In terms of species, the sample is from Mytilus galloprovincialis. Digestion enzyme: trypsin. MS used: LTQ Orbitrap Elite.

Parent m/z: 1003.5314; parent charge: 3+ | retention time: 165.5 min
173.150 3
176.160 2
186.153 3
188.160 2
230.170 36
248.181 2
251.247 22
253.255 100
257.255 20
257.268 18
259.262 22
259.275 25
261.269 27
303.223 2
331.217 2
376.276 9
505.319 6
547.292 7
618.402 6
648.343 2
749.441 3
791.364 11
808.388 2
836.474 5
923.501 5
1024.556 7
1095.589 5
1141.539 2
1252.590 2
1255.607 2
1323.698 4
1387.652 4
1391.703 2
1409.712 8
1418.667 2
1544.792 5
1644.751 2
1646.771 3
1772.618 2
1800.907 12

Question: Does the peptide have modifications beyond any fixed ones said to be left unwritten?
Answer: Yes, it bears a TMT 6/10/11-plex tag on the N-terminus, a TMT 6/10/11-plex tag on K6 and a TMT 6/10/11-plex tag on K20.

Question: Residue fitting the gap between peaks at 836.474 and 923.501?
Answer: The interval measures 87.027 and matches serine (S), residue mass 87.032.

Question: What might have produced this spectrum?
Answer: (tmt)-TTDEDK(tmt)FNYLDLATSSMLEK(tmt) (high)

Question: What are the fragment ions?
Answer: 230.170 whole tag; 303.223 a1; 331.217 b1; 376.276 y1; 505.319 y2; 547.292 b3; 618.402 y3; 648.343 b7++; 749.441 y4; 791.364 b5; 836.474 y5; 923.501 y6; 1024.556 y7; 1095.589 y8; 1323.698 y10; 1391.703 b8-H2O; 1409.712 b8; 1800.907 b11

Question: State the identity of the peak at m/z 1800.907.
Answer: What appears at m/z 1800.907 is b11, namely the first 11 residues (TTDEDKFNYLD), charge 1+.

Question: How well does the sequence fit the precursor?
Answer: Expected m/z 1003.5296; deviation +1.8 ppm.